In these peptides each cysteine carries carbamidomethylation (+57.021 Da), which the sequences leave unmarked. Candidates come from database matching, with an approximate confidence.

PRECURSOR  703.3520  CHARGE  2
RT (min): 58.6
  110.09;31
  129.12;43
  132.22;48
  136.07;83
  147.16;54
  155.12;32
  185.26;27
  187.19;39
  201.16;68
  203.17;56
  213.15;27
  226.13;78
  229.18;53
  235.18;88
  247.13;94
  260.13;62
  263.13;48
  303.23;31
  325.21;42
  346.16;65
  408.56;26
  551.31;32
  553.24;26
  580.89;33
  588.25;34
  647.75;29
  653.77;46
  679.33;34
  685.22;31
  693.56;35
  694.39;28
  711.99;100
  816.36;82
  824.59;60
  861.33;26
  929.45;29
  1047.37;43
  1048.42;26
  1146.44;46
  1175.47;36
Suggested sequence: VMDMLHQAGYLK, 99%
Chemical formula: C62H100N16O17S2
Calculated mass: 1404.6894 Da
Error: +0.0 ppm
Share of listed intensity explained: 42%
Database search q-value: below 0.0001
Explained peaks: y1 at 147.16, y2 at 260.13, y5 at 551.31, y6 at 679.33, y7 at 816.36, y7 2+ at 408.56, y8 at 929.45, y10 at 1175.47, y10 2+ at 588.25, y11 2+ at 653.77, b3 at 346.16, b10 at 1146.44, y1-H2O at 129.12, b2-H2O at 213.15, a2 at 203.17, imm H at 110.09, imm Y at 136.07

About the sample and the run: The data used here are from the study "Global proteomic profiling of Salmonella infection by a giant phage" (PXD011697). Source species: Salmonella phage SPN3US. Conditions of this sample: material: cells; medium: M9CA medium with glucose. The protease used was trypsin. Source instrument: Orbitrap Fusion Lumos. Low-resolution MS/MS; allow 0.5 m/z on fragment masses.